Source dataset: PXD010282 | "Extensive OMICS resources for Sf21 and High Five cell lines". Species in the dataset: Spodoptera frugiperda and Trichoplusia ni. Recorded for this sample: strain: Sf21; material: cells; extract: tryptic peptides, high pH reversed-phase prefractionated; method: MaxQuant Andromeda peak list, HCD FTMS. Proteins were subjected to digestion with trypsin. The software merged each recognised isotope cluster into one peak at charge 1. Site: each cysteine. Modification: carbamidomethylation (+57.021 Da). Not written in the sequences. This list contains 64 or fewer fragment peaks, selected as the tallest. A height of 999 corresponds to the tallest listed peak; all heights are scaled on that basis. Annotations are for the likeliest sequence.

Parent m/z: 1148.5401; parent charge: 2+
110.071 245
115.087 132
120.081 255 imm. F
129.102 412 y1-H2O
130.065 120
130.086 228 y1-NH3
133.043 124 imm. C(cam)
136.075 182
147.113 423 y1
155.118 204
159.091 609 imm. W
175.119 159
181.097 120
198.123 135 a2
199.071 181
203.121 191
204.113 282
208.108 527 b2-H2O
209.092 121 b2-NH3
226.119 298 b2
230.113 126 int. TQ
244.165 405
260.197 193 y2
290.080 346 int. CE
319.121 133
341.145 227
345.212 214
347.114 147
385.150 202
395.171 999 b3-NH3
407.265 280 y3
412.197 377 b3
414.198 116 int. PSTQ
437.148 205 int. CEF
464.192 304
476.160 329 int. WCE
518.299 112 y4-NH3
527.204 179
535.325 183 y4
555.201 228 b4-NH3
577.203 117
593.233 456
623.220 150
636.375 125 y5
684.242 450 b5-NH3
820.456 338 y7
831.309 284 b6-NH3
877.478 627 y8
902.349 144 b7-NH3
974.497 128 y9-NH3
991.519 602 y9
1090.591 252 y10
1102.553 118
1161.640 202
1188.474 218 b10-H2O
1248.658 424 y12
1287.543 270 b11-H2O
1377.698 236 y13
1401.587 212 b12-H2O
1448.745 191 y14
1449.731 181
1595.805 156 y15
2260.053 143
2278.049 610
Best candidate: QPWCEFAESAVNGPSTQFLK
Certainty: very strong, 99%
Close rivals: none found
Chemical formula: C103H150N26O32S
Bonds covered: 15 of 19
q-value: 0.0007
Measured neutral mass: 2295.066 Da
Order taken from the database: Q1-P2, C4-E5, S9-A10, P14-S15